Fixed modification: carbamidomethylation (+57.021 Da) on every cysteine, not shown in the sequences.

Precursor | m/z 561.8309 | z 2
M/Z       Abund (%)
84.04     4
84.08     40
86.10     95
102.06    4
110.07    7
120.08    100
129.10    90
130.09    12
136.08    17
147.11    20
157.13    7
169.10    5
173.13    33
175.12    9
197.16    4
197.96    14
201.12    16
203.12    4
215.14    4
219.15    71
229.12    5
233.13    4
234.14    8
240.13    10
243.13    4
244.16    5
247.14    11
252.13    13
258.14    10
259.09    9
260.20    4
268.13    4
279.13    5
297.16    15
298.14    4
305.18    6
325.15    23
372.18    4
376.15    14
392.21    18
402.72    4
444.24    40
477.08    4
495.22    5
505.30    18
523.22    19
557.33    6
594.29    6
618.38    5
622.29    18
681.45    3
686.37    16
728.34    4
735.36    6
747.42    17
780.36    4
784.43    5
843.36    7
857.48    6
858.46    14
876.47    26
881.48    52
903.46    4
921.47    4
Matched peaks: imm(F) at 120.08, imm(L/I) at 86.10, y1-H2O at 129.10, y7 at 881.48, imm(K-NH3) at 84.08, y1 at 147.11, int PYDF at 523.22, int PYDFV at 622.29, imm(Y) at 136.08, int PYD at 376.15, y1-NH3 at 130.09, y6 at 784.43, y2 at 260.20
Call: KIPYDFVIK
P(correct): 95%
Chemical formula: C56H87N11O13
Calculated monoisotopic mass: 1121.6485 Da
Error: -1.1 ppm
Backbone bonds with an ion: 4 of 8
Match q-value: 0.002
Protein: Usp domain-containing protein (A0A5K4FGW4)
Protein positions: 91-99
Measured neutral mass: 1121.647 Da
Residues the ladder does not order: K1-I2, Y4-V7
Probable co-eluting peptide: FVEEILSASK (2+, m/z 561.81): y2 at 234.14, b2 at 247.14, y3 at 305.18, y4 at 392.21, y5 at 505.30, y6 at 618.38, y7 at 747.42, y8 at 876.47

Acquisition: Derived from Schistosoma mansoni. Enzyme: trypsin. The peptides were measured on Q Exactive HF.